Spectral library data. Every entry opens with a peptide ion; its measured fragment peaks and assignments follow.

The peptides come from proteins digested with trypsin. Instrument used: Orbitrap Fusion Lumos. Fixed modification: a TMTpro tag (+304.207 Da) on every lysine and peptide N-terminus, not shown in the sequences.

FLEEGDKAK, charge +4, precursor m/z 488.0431
194.648 3
226.811 4
226.827 8
230.170 8
231.096 2 int EE-CO
232.177 2
241.081 6 int EE-H2O
243.133 2 int LE
259.092 4 int EE
261.682 4 y2 2+
284.087 4
305.214 38 whole tag
349.114 2
367.124 3
376.252 3
385.234 3
388.287 36
393.746 3
394.149 3
405.314 3
424.288 18 a1
450.318 4
451.281 5
451.319 49 y1
452.283 100 b1
477.833 23 y3 2+
522.356 36 y2
523.816 12
535.346 12 y4 2+
537.371 9 a2
548.334 6 int DK
563.856 39 y5 2+
565.366 72 b2
605.357 9 int GDK
619.372 10 y6-H2O 2+
628.377 17 y6 2+
666.414 5 a3
676.393 3 b3-H2O
692.898 4 y7 2+
694.408 51 b3
714.405 3 b7 2+
716.388 3
734.398 2 int EGDK
745.343 2
786.488 4
793.531 2
795.524 3
799.540 6
804.495 1
823.450 4 b4
880.470 1 b5
886.487 1
897.544 2
914.567 3
965.579 4
967.570 4
970.582 1
971.586 11
995.502 2 b6
1082.615 3
1094.616 2
1096.604 2
1100.632 6
1211.654 2
Chance of being right: 99%

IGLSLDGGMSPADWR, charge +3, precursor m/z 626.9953
120.080 68
175.119 17 y1
201.123 5
211.143 9
226.118 35
226.810 5
226.826 24
230.170 6
239.094 5
274.187 5
284.123 5 int PAD
302.684 10
305.214 8 whole tag
325.186 10
356.070 8
361.197 57 y2
376.251 33
396.224 9
409.243 10
418.299 21 b1
437.754 6
440.277 9
448.289 10
448.790 22
475.320 67 b2
500.353 10
523.351 8
565.296 8
571.391 26
588.403 31 b3
594.388 17
604.361 32
644.313 26 y5
657.424 24 b4-H2O
661.382 19
670.460 32
671.463 37
675.435 39 b4
678.380 25
718.406 45
730.406 12
731.345 21 y6
748.416 19
781.498 7
782.494 9
798.517 15
799.521 26
817.473 53
818.437 39
835.446 24
836.450 30
874.499 19
895.570 49
896.573 100
903.544 6 b6
955.520 8
965.504 7
976.430 10 y9
982.511 7
983.516 10
1017.592 10 b8
1027.609 14
1043.641 5
1091.455 7 y10
Chance of being right: 99%

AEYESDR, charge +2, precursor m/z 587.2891
158.092 3 y1-NH3
175.119 30 y1
203.065 2
226.812 3
226.827 8
230.170 3
243.375 1
255.109 2
265.118 1
273.120 4 y2-NH3
290.145 2 y2
293.113 2
305.215 1 whole tag
342.140 2
348.256 2 a1
359.325 1
360.151 3 y3-NH3
376.253 5 b1
377.177 15 y3
404.144 1
477.302 2 a2
505.294 10 b2
506.220 2 y4
513.242 1
576.028 1
578.284 3 precursor-H2O 2+
640.366 2 a3
652.258 2 y5-NH3
668.358 9 b3
669.285 14 y5
745.374 2
769.406 2 a4
777.864 1
797.400 8 b4
798.324 3 y6
844.340 3
869.360 2
884.431 3 b5
926.382 2
927.475 1
941.406 2
942.392 2
944.405 5
995.403 5
999.463 10 b6
1000.441 5
1001.426 17
1012.433 29
1014.435 26
1016.448 12
1018.453 100
1046.447 4
1047.451 6
Chance of being right: 99%

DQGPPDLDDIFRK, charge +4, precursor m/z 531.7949
120.080 8 immonium F
143.857 5
162.034 4
202.277 4
213.086 5 int PD
226.821 96
230.170 4
263.722 3
274.653 10
305.131 4
305.215 13 whole tag
314.134 11
322.243 4
388.288 6
419.256 11
420.242 35 b1
434.257 6
434.287 20 y4 2+
437.268 27
451.319 11 y1
491.804 11 y5 2+
504.345 9
507.285 8 y10 3+
547.339 4
548.297 16 b2
549.314 6 y6 2+
577.324 9 a3
588.293 10 b3-NH3
605.320 100 b3
605.856 24 y7 2+
663.371 20 y8 2+
676.378 4
711.897 89 y9 2+
711.977 6
724.413 5
745.484 7
760.423 8 y10 2+
949.491 6
987.420 4
990.484 6
1145.639 4
1261.658 9
1263.663 13
1267.669 17
1268.675 21
Chance of being right: 99%

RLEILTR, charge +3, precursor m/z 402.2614
175.119 47 y1
215.138 5
225.043 3
226.812 5
226.827 19
231.161 8 b1 2+
243.133 4
259.140 16 y2-NH3
276.166 14 y2
289.172 4
295.102 3
305.214 4 whole tag
338.227 9
352.224 33 b3 2+
368.229 12
372.223 7 y3-NH3
387.586 7
389.250 33 y3
394.769 7
408.766 16 b4 2+
418.299 16
419.301 17
442.270 8
444.288 22
451.312 11
465.309 22 b5 2+
502.335 35 y4
515.809 14
516.816 27
522.319 34
524.325 69
525.328 100
613.366 6 y5-H2O
631.371 22 y5
642.413 9
644.413 19
646.425 14
648.431 37
686.415 17 b3-NH3
744.459 36 y6
745.382 4
746.492 4
754.445 4
772.484 4
774.493 5
799.495 3 b4-NH3
875.539 2
883.527 4
893.548 4
Chance of being right: 99%

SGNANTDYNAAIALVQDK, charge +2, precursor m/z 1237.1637
147.255 9
226.814 100
226.830 97
243.422 9
293.035 7
324.768 8
392.248 11 b1
414.202 7
431.159 8
440.770 7
451.321 19 y1
477.116 7
500.425 8
566.348 21 y2
657.312 16
694.406 21 y3
745.451 9
748.386 10 b5
793.473 16 y4
906.554 15 y5
964.465 21 b7
977.594 25 y6
1127.530 14 b8
1156.209 9
1229.151 16
1242.565 8
1313.615 9
1383.644 12 b11
1384.654 14 b11 13C
1441.809 7
1568.767 17
2319.198 11
2369.521 10
Chance of being right: 99%